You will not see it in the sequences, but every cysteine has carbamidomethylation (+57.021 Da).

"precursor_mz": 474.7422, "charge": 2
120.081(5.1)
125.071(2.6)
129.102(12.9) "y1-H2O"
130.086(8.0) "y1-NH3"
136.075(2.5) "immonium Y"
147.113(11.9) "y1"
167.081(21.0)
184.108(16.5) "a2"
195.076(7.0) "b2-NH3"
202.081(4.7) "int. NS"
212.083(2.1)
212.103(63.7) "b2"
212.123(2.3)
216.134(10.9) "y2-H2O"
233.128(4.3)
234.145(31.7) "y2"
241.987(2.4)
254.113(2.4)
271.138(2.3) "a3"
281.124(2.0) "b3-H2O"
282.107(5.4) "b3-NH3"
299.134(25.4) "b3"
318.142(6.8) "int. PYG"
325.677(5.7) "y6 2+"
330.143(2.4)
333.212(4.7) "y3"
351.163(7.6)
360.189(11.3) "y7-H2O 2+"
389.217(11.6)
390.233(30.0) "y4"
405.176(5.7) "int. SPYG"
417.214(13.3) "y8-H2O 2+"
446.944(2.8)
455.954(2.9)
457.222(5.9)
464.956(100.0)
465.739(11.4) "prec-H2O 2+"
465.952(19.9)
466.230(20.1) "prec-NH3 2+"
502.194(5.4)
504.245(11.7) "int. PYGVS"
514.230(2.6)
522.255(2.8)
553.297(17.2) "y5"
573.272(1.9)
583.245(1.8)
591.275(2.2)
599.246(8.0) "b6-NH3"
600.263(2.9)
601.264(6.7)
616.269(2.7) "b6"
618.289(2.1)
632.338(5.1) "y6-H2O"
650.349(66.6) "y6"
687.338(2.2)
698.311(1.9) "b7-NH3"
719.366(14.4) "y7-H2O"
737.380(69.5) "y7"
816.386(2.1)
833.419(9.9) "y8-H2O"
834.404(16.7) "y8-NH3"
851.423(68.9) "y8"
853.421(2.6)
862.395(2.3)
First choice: PNSPYGVSK, confident, 99%
Intensity explained: 72%
Backbone bonds with an ion: 8 of 8
Protein: Carbonyl reductase [NADPH] 3 (CBR3, O75828)
Position in protein: 190-198
Measured neutral mass: 947.470 Da
Residues the ladder does not order: none

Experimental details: Sample origin: Homo sapiens. Spectra were acquired by HCD fragmentation.